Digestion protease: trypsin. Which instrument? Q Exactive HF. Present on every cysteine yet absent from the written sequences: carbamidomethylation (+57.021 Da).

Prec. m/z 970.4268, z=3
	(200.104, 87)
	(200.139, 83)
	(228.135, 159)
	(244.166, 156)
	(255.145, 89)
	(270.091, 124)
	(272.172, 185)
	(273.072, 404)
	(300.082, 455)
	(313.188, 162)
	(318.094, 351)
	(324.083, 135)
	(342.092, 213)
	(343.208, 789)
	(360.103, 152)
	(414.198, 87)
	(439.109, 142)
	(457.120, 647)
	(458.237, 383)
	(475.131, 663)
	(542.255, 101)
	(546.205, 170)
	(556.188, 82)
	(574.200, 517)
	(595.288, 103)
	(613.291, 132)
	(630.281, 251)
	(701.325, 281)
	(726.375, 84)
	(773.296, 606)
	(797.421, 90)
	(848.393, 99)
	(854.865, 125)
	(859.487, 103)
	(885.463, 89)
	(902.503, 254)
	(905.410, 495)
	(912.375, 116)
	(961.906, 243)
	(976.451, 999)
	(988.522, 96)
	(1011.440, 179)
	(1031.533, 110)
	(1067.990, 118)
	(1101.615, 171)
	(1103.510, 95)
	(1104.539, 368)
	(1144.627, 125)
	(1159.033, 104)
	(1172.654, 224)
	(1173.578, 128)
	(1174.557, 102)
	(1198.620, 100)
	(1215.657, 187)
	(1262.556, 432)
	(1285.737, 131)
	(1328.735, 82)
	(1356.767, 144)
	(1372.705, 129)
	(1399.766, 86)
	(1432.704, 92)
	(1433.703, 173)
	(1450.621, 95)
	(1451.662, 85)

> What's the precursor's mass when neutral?
2908.259 Da. Working: subtract the proton mass 1.00728 from the m/z, then multiply by 3.

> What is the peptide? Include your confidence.
[Acetyl]-DDSDVQALVVDNGSGMCKAGFAGDDAPR - confident

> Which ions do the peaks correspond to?
272.172  y2
343.208  y3
458.237  y4
630.281  y6
701.325  y7
848.393  y8
905.410  y9
976.451  y10
1104.539  y11
273.072  b2
360.103  b3
475.131  b4
574.200  b5
773.296  b7
255.145  y2-17
342.092  b3-18
457.120  b4-18
556.188  b5-18
546.205  a5
200.104  int QA
200.139  int KA
228.135  int VQ
300.082  int DSD-18
313.188  int QAL
318.094  int DSD
414.198  int DVQA

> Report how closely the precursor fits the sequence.
With a calculated m/z of 970.4274, the error comes to -0.6 ppm.

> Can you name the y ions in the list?
y2, y3, y4, y6, y7, y8, y9, y10 and y11.